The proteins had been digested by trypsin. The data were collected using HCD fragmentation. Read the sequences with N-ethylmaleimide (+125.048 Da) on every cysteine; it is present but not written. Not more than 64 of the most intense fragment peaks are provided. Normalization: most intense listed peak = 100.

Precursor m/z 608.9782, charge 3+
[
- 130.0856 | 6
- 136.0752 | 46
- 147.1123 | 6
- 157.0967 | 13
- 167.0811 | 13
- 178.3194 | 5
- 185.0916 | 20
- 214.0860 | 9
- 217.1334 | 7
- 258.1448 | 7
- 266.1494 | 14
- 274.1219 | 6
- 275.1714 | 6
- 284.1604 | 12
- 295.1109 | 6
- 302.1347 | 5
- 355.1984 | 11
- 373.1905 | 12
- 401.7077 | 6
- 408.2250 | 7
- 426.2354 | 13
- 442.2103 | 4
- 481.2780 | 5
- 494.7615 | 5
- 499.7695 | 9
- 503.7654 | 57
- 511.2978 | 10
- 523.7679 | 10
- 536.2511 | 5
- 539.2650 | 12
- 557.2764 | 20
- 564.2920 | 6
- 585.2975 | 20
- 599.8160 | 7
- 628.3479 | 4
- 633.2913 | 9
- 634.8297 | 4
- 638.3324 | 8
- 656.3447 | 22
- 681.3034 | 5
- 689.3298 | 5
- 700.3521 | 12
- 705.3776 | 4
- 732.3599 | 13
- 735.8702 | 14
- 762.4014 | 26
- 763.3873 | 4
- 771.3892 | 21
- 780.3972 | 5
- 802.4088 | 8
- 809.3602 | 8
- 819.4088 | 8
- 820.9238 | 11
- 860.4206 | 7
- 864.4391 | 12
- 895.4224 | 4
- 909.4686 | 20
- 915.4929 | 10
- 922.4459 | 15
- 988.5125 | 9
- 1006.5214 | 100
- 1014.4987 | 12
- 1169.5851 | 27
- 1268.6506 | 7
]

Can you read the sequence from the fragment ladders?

The precursor ion (m/z 608.9782, charge 3+) has a neutral mass of 1823.913 Da.

The y series goes from the C-terminus, and its starting value is water plus a proton (19.018):
y1 147.1123: +128.0945 = K
y2 275.1714: +128.0591 = Q
y4 511.2978: +236.1264 = maybe H + V; order not shown
y6 705.3776: +194.0798 = maybe G + H; order not shown
y7 762.4014: +57.0238 = G
y8 909.4686: +147.0672 = F
y9 1006.5214: +97.0528 = P
y10 1169.5851: +163.0637 = Y
y11 1268.6506: +99.0655 = V
Subtracting the last y ion from MH+: 556.27 = an open gap

b-ion series, N-terminus onward, starting at 1.007 (a proton):
b2 185.0916: +184.0843 = maybe P + S; order not shown
b3 284.1604: +99.0688 = V
b4 355.1984: +71.0380 = A
b5 426.2354: +71.0370 = A
b6 557.2764: +131.0410 = M
b7 656.3447: +99.0683 = V
b8 819.4088: +163.0641 = Y

From these steps alone: <184.0843>VAAMVYPFG<194.0798><236.1264>QK.

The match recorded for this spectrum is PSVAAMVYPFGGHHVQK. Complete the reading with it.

PS accounts for the 184.0843 gap (calc. 184.085).
GH accounts for the 194.0798 gap (calc. 194.080).
HV accounts for the 236.1264 gap (calc. 236.127).
Peptide mass: 1823.914 Da (calculated).

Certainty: 0.99
Interpreted peaks:
y1-NH3: 130.0856
imm. Y: 136.0752
y1: 147.1123
a2: 157.0967
b2-H2O: 167.0811
b2: 185.0916
y2-NH3: 258.1448
b3-H2O: 266.1494
internal-AAM: 274.1219
y2: 275.1714
b3: 284.1604
b4: 355.1984
y7-NH3 2+: 373.1905
b5-H2O: 408.2250
b5: 426.2354
y9 2+: 503.7654
y4: 511.2978
b6-H2O: 539.2650
b6: 557.2764
y10 2+: 585.2975
a7: 628.3479
internal-PFGGHH: 633.2913
y11 2+: 634.8297
b7-H2O: 638.3324
b7: 656.3447
y12 2+: 700.3521
y6: 705.3776
y13 2+: 735.8702
y7: 762.4014
y14 2+: 771.3892
b8: 819.4088
y15 2+: 820.9238
y16 2+: 864.4391
y8: 909.4686
y9: 1006.5214
y10: 1169.5851
y11: 1268.6506